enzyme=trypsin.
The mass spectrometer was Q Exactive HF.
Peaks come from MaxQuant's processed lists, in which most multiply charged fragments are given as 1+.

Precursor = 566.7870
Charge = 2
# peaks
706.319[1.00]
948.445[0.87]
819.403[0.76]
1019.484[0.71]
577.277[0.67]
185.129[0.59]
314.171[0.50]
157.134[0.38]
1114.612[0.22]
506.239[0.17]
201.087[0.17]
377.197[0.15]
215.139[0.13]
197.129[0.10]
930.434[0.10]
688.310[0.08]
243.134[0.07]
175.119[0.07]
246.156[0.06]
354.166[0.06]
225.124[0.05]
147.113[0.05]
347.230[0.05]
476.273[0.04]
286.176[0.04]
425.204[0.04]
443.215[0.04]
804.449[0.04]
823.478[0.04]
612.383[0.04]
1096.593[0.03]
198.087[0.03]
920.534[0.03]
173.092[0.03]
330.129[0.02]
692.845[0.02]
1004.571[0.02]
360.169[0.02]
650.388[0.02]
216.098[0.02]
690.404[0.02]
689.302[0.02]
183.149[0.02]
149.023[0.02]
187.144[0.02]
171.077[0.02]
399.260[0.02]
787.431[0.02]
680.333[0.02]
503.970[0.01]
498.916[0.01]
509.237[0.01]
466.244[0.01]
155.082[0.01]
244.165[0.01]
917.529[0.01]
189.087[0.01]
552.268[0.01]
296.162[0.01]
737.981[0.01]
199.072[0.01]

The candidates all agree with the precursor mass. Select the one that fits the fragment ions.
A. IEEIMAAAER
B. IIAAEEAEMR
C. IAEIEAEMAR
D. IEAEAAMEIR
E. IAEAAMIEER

C, peptide IAEIEAEMAR.

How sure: 0.99
Assignments: 157.134 a2 | 173.092 AE-CO internal | 175.119 y1 | 185.129 b2 | 201.087 AE internal | 215.139 EI-CO internal | 225.124 EI-H2O internal | 243.134 EI internal | 246.156 y2 | 286.176 a3 | 296.162 b3-H2O | 314.171 b3 | 330.129 EAE internal | 360.169 y3-NH3 | 377.197 y3 | 443.215 AEIE internal | 506.239 y4 | 577.277 y5 | 688.310 y6-H2O | 706.319 y6 | 819.403 y7 | 930.434 y8-H2O | 948.445 y8 | 1019.484 y9